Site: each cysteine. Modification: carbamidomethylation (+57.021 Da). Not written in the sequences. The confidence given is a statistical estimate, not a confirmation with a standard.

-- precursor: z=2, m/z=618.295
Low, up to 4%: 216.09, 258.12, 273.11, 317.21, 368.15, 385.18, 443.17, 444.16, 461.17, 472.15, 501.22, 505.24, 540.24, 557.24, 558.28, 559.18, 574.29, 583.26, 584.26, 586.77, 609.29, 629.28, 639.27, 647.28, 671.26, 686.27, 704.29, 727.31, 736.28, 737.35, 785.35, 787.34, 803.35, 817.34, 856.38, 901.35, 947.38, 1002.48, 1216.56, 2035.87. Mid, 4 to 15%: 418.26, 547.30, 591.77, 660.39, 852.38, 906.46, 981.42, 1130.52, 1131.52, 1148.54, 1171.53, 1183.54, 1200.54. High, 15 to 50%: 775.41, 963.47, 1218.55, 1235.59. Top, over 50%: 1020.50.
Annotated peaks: y10 at 1020.50, y7 at 775.41, precursor at 1235.59, y9 at 963.47, y11-NH3 at 1131.52, y8 at 906.46, y5 at 547.30, y6 at 660.39, y11-H2O at 1130.52, y11 at 1148.54, y4 at 418.26, b3 at 273.11, b5-NH3 at 444.16, y10-H2O at 1002.48, b7-H2O at 671.26, b6-NH3 at 559.18, b9-H2O at 901.35, b2 at 216.09, b5-H2O at 443.17, precursor-H2O 2+ at 609.29, y3 at 317.21
Possible peptides:
1) SQGGMDIETVAK [99%]
PTMs: none
Chemical formula: C50H86N14O20S
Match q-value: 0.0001
Species: Periconia digitata
Residues whose order the peaks leave open: V10-K12

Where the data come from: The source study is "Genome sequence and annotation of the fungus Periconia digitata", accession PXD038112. Sampled organism(s): Periconia digitata. Sample conditions: strain: Y3 (CNCM I-4278); material: mycelium. Peptides were generated by digestion with trypsin. Data acquired on timsTOF Pro.